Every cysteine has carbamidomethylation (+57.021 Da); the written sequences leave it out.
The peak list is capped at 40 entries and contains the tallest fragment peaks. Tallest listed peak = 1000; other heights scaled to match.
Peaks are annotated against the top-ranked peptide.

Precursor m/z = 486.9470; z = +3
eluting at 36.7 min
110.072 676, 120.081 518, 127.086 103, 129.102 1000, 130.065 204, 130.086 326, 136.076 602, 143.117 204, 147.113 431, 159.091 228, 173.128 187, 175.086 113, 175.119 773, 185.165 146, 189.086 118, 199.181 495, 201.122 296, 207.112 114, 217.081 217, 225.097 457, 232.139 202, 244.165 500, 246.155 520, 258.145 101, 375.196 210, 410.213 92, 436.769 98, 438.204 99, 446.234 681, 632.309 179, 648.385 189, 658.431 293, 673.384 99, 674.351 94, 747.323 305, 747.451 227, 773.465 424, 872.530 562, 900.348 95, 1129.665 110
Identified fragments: 175.119 y1, 658.431 y5, 773.465 y6, 872.530 y7, 436.769 y7^2, 1129.665 y10, 673.384 y12^2, 201.122 b2, 173.128 a2, 258.145 int(SGI)
Peptide call: ISESGIVDNLKKR
Assignment confidence: 0.99
PTMs: none
Formula: C62H111N19O21
Theoretical neutral mass: 1457.8202 Da
Share of listed intensity explained: 24%
Bonds covered: 7 of 12
From protein: Uncharacterized protein (DPMN_114026, A0A9D4KJ51)
Location: 7-19
Measured neutral mass: 1457.819 Da

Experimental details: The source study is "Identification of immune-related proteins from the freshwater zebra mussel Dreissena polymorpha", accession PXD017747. Sample species: Dreissena polymorpha. Digested with trypsin. Data acquired on Q Exactive HF.